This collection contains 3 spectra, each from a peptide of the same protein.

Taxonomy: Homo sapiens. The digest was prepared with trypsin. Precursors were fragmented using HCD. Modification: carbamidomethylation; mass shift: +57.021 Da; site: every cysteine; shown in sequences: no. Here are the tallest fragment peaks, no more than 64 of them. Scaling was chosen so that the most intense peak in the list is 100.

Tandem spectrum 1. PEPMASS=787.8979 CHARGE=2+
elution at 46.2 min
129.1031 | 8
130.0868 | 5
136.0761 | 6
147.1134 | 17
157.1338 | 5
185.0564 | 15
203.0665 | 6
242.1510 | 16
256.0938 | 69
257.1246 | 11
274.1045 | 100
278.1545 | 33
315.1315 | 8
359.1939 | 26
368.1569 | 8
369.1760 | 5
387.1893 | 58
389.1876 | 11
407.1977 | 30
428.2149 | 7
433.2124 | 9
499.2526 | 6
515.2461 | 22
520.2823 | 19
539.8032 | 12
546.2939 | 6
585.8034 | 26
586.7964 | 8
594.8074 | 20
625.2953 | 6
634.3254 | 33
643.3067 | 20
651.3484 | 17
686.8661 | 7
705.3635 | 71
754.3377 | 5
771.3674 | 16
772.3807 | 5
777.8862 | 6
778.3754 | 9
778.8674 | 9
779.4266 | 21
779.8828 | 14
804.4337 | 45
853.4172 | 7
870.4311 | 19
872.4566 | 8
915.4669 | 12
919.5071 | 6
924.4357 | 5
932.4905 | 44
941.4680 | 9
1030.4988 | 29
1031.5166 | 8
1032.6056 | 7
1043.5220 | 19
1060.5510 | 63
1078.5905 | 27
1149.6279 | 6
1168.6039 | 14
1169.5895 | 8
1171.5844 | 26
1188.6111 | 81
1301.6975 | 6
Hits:
#1 DSAIQQQVANLQ[Deamidated]MK - 99%
Peak labels:
129.1031 | 8 y1-H2O
130.0868 | 5 y1-NH3
136.0761 | 6 n/a
147.1134 | 17 y1
157.1338 | 5 n/a
185.0564 | 15 b2-H2O
203.0665 | 6 b2
242.1510 | 16 internal IQ
256.0938 | 69 b3-H2O
257.1246 | 11 internal QQ
274.1045 | 100 b3
278.1545 | 33 y2
315.1315 | 8 n/a
359.1939 | 26 a4
368.1569 | 8 n/a
369.1760 | 5 b4-H2O
387.1893 | 58 b4
389.1876 | 11 y3-H2O
407.1977 | 30 y3
428.2149 | 7 internal ANLQ[Deamidated]
433.2124 | 9 n/a
499.2526 | 6 n/a
515.2461 | 22 b5
520.2823 | 19 y4
539.8032 | 12 n/a
546.2939 | 6 n/a
585.8034 | 26 n/a
586.7964 | 8 n/a
594.8074 | 20 y10^2
625.2953 | 6 b6-H2O
634.3254 | 33 y5
643.3067 | 20 b6
651.3484 | 17 y11^2
686.8661 | 7 y12^2
705.3635 | 71 y6
754.3377 | 5 b7-NH3
771.3674 | 16 b7
772.3807 | 5 n/a
777.8862 | 6 n/a
778.3754 | 9 n/a
778.8674 | 9 n/a
779.4266 | 21 n/a
779.8828 | 14 n/a
804.4337 | 45 y7
853.4172 | 7 n/a
870.4311 | 19 b8
872.4566 | 8 n/a
915.4669 | 12 y8-NH3
919.5071 | 6 n/a
924.4357 | 5 n/a
932.4905 | 44 y8
941.4680 | 9 b9
1030.4988 | 29 n/a
1031.5166 | 8 n/a
1032.6056 | 7 n/a
1043.5220 | 19 y9-NH3
1060.5510 | 63 y9
1078.5905 | 27 n/a
1149.6279 | 6 n/a
1168.6039 | 14 b11
1169.5895 | 8 n/a
1171.5844 | 26 y10-NH3
1188.6111 | 81 y10
1301.6975 | 6 y11

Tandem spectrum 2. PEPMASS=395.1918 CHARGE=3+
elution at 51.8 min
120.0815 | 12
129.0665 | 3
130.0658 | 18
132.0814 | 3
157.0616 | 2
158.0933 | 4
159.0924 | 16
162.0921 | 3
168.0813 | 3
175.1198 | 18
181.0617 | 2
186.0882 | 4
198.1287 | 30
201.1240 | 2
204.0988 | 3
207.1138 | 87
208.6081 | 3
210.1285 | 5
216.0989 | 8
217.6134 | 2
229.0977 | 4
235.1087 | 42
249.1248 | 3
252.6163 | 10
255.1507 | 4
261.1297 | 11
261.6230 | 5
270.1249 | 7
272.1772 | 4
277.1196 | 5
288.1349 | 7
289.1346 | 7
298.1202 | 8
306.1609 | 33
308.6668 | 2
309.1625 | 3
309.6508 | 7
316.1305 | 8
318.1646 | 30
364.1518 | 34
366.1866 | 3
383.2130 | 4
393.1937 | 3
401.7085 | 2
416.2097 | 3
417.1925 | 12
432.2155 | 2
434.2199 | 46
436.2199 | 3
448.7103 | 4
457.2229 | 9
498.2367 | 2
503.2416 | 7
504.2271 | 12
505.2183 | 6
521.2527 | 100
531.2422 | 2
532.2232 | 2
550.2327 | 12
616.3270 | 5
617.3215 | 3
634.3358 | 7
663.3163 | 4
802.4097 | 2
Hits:
#1 SFEWLSQMR - 99%
Peak labels:
120.0815 | 12 imm F
129.0665 | 3 n/a
130.0658 | 18 n/a
132.0814 | 3 n/a
157.0616 | 2 n/a
158.0933 | 4 y1-NH3
159.0924 | 16 imm W
162.0921 | 3 n/a
168.0813 | 3 n/a
175.1198 | 18 y1
181.0617 | 2 n/a
186.0882 | 4 n/a
198.1287 | 30 n/a
201.1240 | 2 internal LS
204.0988 | 3 n/a
207.1138 | 87 a2
208.6081 | 3 n/a
210.1285 | 5 n/a
216.0989 | 8 internal SQ
217.6134 | 2 y3^2
229.0977 | 4 n/a
235.1087 | 42 b2
249.1248 | 3 internal FE-CO
252.6163 | 10 y4-NH3^2
255.1507 | 4 n/a
261.1297 | 11 y4^2
261.6230 | 5 n/a
270.1249 | 7 n/a
272.1772 | 4 n/a
277.1196 | 5 internal FE
288.1349 | 7 internal EW-CO
289.1346 | 7 y2-NH3
298.1202 | 8 internal EW-H2O
306.1609 | 33 y2
308.6668 | 2 y5-H2O^2
309.1625 | 3 y5-NH3^2
309.6508 | 7 n/a
316.1305 | 8 internal EW
318.1646 | 30 n/a
364.1518 | 34 b3
366.1866 | 3 n/a
383.2130 | 4 n/a
393.1937 | 3 n/a
401.7085 | 2 y6-H2O^2
416.2097 | 3 y3-H2O
417.1925 | 12 y3-NH3
432.2155 | 2 n/a
434.2199 | 46 y3
436.2199 | 3 n/a
448.7103 | 4 n/a
457.2229 | 9 n/a
498.2367 | 2 n/a
503.2416 | 7 y4-H2O
504.2271 | 12 y4-NH3
505.2183 | 6 n/a
521.2527 | 100 y4
531.2422 | 2 n/a
532.2232 | 2 b4-H2O
550.2327 | 12 b4
616.3270 | 5 y5-H2O
617.3215 | 3 n/a
634.3358 | 7 y5
663.3163 | 4 b5
802.4097 | 2 y6-H2O

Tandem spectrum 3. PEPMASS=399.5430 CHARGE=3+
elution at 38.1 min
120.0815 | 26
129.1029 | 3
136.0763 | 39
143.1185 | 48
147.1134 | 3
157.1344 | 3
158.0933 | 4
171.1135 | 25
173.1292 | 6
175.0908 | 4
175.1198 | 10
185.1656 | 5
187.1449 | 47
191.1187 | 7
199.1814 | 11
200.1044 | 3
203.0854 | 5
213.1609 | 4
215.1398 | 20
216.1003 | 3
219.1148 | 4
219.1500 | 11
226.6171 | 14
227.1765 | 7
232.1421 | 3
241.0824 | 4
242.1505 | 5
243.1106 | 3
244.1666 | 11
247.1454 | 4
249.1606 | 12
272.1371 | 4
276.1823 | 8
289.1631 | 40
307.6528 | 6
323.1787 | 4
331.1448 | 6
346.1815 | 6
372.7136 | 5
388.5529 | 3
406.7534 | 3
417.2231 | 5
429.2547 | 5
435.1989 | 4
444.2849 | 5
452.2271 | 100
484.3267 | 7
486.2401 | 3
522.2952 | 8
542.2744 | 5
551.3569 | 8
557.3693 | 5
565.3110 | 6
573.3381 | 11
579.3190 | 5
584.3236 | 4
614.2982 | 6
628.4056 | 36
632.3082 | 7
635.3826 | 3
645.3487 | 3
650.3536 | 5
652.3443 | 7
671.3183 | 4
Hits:
#1 TLMAQSIYGGR - 99%
Peak labels:
120.0815 | 26 n/a
129.1029 | 3 n/a
136.0763 | 39 imm Y
143.1185 | 48 n/a
147.1134 | 3 n/a
157.1344 | 3 n/a
158.0933 | 4 y1-NH3
171.1135 | 25 n/a
173.1292 | 6 n/a
175.0908 | 4 internal MA-CO
175.1198 | 10 y1
185.1656 | 5 n/a
187.1449 | 47 a2
191.1187 | 7 n/a
199.1814 | 11 n/a
200.1044 | 3 internal AQ
203.0854 | 5 internal MA
213.1609 | 4 n/a
215.1398 | 20 b2
216.1003 | 3 internal QS
219.1148 | 4 n/a
219.1500 | 11 n/a
226.6171 | 14 y4^2
227.1765 | 7 n/a
232.1421 | 3 y2
241.0824 | 4 n/a
242.1505 | 5 n/a
243.1106 | 3 n/a
244.1666 | 11 n/a
247.1454 | 4 n/a
249.1606 | 12 n/a
272.1371 | 4 y3-NH3
276.1823 | 8 n/a
289.1631 | 40 y3
307.6528 | 6 n/a
323.1787 | 4 n/a
331.1448 | 6 internal MAQ
346.1815 | 6 b3
372.7136 | 5 n/a
388.5529 | 3 n/a
406.7534 | 3 n/a
417.2231 | 5 b4
429.2547 | 5 n/a
435.1989 | 4 y4-NH3
444.2849 | 5 n/a
452.2271 | 100 y4
484.3267 | 7 n/a
486.2401 | 3 n/a
522.2952 | 8 n/a
542.2744 | 5 n/a
551.3569 | 8 n/a
557.3693 | 5 n/a
565.3110 | 6 y5
573.3381 | 11 n/a
579.3190 | 5 n/a
584.3236 | 4 n/a
614.2982 | 6 b6-H2O
628.4056 | 36 n/a
632.3082 | 7 b6
635.3826 | 3 n/a
645.3487 | 3 n/a
650.3536 | 5 n/a
652.3443 | 7 y6
671.3183 | 4 n/a

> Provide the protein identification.
Cytoplasmic dynein 1 heavy chain 1 (DYNC1H1, Q14204).